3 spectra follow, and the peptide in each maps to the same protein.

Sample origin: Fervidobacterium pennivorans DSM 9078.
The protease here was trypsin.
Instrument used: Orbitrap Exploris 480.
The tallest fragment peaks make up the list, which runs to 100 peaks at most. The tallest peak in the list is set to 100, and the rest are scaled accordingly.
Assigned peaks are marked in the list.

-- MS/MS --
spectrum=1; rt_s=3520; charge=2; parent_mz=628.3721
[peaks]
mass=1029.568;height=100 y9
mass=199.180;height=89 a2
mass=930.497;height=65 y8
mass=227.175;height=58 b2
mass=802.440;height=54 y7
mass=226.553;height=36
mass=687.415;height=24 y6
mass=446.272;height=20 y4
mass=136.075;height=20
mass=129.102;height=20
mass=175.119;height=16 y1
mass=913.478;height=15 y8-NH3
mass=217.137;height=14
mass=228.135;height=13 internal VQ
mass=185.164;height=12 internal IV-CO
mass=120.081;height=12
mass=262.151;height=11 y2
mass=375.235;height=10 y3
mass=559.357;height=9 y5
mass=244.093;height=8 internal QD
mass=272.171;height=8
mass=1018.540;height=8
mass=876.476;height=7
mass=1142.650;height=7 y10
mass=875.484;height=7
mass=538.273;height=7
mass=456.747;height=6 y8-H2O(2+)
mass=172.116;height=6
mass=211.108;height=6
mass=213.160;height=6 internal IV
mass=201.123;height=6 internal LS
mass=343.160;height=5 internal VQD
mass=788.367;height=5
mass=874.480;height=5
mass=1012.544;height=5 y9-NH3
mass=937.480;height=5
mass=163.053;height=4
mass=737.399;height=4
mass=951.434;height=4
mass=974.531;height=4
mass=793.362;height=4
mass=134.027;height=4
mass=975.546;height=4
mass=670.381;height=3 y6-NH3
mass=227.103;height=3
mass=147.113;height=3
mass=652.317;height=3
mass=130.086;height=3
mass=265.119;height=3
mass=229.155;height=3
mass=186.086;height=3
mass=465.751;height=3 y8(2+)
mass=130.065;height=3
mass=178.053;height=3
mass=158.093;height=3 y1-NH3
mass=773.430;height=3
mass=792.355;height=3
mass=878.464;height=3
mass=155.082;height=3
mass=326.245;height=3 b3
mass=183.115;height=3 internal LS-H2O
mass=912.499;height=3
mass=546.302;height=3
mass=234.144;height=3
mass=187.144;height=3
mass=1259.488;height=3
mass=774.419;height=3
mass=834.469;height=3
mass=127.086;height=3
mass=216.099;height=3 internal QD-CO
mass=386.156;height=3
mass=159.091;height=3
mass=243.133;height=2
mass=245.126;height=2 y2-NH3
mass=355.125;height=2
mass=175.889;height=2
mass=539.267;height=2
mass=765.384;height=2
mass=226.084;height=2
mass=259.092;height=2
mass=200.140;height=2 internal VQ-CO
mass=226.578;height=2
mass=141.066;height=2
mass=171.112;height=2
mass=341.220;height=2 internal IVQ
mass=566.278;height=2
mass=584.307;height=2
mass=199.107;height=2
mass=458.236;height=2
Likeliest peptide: IIVQDQLALSR
Probability correct: 99%

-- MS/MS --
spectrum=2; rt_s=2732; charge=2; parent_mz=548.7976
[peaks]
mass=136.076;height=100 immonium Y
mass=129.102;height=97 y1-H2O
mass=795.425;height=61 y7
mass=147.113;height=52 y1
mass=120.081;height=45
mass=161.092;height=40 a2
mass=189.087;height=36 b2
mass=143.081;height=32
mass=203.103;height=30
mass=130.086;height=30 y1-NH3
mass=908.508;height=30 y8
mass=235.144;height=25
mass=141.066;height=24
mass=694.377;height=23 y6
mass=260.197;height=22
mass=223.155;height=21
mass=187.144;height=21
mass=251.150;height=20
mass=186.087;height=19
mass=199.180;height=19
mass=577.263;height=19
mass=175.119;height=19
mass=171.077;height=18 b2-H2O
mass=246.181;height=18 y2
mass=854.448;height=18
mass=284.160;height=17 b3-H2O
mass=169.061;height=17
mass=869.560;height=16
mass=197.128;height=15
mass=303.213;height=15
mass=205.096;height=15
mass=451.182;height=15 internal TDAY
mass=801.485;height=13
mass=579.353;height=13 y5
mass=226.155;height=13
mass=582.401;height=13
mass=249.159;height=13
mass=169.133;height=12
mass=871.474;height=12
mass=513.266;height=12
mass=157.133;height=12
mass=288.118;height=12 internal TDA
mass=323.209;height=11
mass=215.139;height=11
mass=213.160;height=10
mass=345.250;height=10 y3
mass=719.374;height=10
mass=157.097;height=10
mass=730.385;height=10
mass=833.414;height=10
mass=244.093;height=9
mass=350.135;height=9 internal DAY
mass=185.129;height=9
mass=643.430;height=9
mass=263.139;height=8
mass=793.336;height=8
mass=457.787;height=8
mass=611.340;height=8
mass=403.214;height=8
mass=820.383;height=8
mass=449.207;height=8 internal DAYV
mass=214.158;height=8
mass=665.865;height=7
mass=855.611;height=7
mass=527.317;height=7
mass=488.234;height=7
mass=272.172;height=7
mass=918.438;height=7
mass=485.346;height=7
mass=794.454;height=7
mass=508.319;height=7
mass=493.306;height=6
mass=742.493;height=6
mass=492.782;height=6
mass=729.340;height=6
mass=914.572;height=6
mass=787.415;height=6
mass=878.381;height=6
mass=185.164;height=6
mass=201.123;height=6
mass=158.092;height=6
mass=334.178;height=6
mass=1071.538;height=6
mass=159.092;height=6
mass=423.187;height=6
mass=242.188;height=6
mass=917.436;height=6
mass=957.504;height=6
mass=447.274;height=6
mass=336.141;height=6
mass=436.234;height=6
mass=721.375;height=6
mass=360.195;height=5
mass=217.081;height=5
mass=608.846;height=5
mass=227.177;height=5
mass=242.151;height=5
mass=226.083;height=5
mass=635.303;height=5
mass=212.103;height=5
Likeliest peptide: STLTDAYVVK
Probability correct: 99%
Another precursor seems to contribute: YLGQFPDEK, 2+, precursor 548.77. Ions: 334.178 (b3), 488.234 (y4), 635.303 (y5), 820.383 (y7)

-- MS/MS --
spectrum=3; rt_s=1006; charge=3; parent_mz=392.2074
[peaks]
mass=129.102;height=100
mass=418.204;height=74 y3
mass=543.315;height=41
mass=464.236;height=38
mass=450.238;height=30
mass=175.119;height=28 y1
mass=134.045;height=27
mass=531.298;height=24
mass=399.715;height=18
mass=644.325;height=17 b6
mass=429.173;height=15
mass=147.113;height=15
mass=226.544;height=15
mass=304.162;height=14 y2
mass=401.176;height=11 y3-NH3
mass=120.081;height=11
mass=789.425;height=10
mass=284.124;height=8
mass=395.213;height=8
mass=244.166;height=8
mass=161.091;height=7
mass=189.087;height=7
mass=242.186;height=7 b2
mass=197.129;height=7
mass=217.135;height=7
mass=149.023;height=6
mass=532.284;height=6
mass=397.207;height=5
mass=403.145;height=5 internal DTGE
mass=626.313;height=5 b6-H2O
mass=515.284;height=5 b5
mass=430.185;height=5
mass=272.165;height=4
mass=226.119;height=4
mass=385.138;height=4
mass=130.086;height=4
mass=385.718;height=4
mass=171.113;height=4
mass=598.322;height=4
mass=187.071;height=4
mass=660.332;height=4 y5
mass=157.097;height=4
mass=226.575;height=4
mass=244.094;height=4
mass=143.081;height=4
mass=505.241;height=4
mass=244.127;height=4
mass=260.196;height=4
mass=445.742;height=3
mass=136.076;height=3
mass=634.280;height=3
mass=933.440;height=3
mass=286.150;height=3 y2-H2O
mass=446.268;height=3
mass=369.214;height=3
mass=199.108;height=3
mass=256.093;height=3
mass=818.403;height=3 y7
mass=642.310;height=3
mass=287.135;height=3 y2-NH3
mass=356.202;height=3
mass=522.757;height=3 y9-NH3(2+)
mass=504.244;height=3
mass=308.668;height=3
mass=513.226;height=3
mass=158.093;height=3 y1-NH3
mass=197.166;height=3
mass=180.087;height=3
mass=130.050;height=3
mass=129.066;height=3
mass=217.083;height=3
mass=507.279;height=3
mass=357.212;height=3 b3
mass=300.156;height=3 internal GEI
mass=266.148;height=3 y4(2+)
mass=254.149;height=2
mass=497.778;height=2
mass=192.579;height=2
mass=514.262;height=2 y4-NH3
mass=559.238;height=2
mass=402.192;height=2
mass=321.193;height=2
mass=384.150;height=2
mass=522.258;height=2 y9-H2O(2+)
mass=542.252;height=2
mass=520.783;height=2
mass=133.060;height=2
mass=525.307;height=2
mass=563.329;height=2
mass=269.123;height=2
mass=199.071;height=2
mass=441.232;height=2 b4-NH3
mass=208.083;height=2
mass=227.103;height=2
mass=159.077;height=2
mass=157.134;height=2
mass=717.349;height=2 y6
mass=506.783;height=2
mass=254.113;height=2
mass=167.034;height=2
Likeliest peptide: LKDTGEINER
Probability correct: 98%

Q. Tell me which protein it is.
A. LAO/AO transport system ATPase (Ferpe_1614, H9UDT0).

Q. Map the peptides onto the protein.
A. IIVQDQLALSR (23-33), STLTDAYVVK (75-84), LKDTGEINER (259-268).

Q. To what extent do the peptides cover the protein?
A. Of the 322 residues in the protein, the peptides cover 31, or 10%.